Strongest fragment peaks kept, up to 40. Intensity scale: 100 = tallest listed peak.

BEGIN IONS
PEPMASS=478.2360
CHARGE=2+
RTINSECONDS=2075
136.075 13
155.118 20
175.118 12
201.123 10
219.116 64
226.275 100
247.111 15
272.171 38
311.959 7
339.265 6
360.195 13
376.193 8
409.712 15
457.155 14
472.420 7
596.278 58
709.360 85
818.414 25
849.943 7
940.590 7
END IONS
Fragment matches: 136.075 = Y immonium | 175.118 = y1 | 219.116 = a2 | 247.111 = b2 | 360.195 = b3 | 376.193 = y3 | 596.278 = y5 | 709.360 = y6
Assignment: M[+15.9949]VLGYSNR
How sure: fairly confident, 95%
Monoisotopic mass: 954.4593 Da
Error: -1.9 ppm
Bond coverage: 4 of 7
Protein's organism: Chlamydomonas reinhardtii

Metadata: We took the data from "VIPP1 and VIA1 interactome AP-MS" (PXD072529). The study's record names Synechocystis sp. PCC 6803 and Chlamydomonas reinhardtii. The sample: extract: co-immunoprecipitation eluate, in-gel trypsin digest. Digestion: trypsin. Frag. method: HCD.